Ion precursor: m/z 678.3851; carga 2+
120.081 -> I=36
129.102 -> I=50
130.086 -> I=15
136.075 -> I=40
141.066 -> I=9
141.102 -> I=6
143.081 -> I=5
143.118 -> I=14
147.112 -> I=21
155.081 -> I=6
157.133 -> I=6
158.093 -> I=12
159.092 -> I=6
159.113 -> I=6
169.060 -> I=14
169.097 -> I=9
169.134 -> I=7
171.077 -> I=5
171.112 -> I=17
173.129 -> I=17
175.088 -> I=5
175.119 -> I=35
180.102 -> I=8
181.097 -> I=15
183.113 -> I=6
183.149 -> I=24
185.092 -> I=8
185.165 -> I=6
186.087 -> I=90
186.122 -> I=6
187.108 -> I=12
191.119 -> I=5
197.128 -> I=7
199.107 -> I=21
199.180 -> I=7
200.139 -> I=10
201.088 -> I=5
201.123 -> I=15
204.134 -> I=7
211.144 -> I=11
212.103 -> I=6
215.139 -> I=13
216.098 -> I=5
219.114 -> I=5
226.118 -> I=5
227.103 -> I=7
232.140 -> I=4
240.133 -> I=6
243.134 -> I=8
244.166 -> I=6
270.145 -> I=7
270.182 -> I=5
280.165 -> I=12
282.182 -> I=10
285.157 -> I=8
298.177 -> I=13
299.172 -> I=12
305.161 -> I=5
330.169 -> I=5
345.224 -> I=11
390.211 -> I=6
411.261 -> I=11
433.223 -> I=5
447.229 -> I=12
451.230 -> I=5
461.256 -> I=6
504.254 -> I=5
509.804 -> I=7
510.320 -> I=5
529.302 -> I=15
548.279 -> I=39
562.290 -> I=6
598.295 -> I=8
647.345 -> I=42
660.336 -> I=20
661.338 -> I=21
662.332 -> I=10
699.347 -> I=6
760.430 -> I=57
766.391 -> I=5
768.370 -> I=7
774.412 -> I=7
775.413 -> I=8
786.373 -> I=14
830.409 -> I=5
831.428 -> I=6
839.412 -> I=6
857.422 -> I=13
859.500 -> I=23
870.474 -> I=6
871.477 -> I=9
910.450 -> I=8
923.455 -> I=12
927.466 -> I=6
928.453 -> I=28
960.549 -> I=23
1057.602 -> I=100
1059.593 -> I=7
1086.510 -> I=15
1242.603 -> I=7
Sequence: ANLPTVLVTGASGR
Estimated confidence: 99%
Mods: none
Precursor error: -0.9 ppm
Explained intensity: 39%
Backbone bonds with an ion: 11 of 13
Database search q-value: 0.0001
Precursor neutral mass: 1354.756 Da
Interpreted peaks: 158.093 (a2+), 169.060 (b2-NH3+), 175.119 (y1+), 186.087 (b2+), 216.098 (internal GAS), 232.140 (y2+), 280.165 (internal PTV-H2O), 298.177 (internal PTV), 299.172 (b3+), 390.211 (y4+), 411.261 (internal LPTV), 447.229 (y5+), 529.302 (y11++), 548.279 (y6+), 647.345 (y7+), 760.430 (y8+), 859.500 (y9+), 960.549 (y10+), 1057.602 (y11+)

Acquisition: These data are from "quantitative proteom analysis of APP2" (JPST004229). The sample is from Arabidopsis thaliana. Peptides were produced with trypsin as the protease. The instrument in this experiment was Orbitrap Exploris 480; ions were fragmented by HCD.